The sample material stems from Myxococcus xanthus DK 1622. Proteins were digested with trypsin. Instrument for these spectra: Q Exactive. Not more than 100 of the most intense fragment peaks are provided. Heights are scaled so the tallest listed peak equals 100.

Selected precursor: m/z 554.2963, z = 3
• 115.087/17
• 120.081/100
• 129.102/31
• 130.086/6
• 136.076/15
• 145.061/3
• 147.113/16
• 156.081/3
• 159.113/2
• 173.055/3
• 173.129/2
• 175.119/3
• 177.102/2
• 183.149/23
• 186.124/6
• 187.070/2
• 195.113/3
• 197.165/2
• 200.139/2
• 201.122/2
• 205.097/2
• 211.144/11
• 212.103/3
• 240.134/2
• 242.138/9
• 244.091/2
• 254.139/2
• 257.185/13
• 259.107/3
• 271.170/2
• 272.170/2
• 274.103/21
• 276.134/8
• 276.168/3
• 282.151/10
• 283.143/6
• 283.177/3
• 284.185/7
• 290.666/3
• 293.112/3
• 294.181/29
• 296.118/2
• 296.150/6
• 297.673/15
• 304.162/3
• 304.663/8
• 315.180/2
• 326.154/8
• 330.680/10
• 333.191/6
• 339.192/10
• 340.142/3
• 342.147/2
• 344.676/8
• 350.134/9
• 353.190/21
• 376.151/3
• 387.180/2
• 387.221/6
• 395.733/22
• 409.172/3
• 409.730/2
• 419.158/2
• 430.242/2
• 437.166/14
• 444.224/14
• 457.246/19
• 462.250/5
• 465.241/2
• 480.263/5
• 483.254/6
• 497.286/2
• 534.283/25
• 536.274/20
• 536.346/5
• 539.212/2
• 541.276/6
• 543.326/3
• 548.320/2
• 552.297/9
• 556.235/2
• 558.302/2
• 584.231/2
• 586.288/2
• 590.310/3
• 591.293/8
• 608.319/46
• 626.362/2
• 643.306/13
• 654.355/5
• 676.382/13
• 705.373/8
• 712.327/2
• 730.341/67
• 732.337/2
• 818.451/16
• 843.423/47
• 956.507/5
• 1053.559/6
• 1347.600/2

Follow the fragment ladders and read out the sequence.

The 3+ precursor at m/z 554.2963 corresponds to a neutral mass of 1659.867 Da.

y-ion series, C-terminus onward, starting at 19.018 (water plus a proton):
y1 147.113: +128.095 = K
y2 294.181: +147.068 = F
y3 457.246: +163.065 = Y
y4 586.288: +129.042 = E
y5 643.306: +57.018 = G
y6 730.341: +87.035 = S
y7 843.423: +113.082 = L/I
y8 956.507: +113.084 = L/I
y9 1053.559: +97.052 = P
Beyond the last y ion, up to the whole peptide (MH+): 607.32 = an unread stretch

The b-ion series, read from the N-terminus, with a start of 1.007 (one proton):
b2 205.097: +204.090 = a gap that fits F + G (order open)
b3 333.191: +128.094 = K
b4 480.263: +147.072 = F
b5 608.319: +128.056 = Q
b6 705.373: +97.054 = P
b7 818.451: +113.078 = L/I

From these steps alone: [204.090]KFQPLLSGEYFK. L stands for leucine or isoleucine, which have the same mass.

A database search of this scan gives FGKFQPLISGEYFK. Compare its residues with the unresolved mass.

204.090: FG, 204.090 by calculation
Calculated mass 1659.866 Da; observed 1659.867 Da.

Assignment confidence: very strong, 99%
Peak labels:
120.08 → imm. F
730.34 → y6
843.42 → y7
608.32 → b5
129.10 → y1-H2O
294.18 → y2
183.15 → internal-PL-CO
274.10 → internal-SGE
353.19 → b6²⁺
457.25 → y3
818.45 → b7
147.11 → y1
136.08 → imm. Y
437.17 → internal-SGEY
643.31 → y5
211.14 → internal-PL
350.13 → internal-GEY
344.68 → b6-NH3²⁺
591.29 → b5-NH3
304.66 → b5²⁺
276.13 → internal-FQ
705.37 → b6
186.12 → internal-GK
130.09 → y1-NH3
333.19 → b3
1053.56 → y9
296.15 → b5-NH3²⁺
462.25 → b4-H2O
956.51 → y8
480.26 → b4
276.17 → y2-H2O
145.06 → internal-SG
590.31 → b5-H2O
293.11 → internal-EY
315.18 → b3-H2O
173.13 → internal-IS-CO
187.07 → internal-GE
205.10 → b2
586.29 → y4
409.73 → b7²⁺
712.33 → y6-H2O
177.10 → a2
201.12 → internal-IS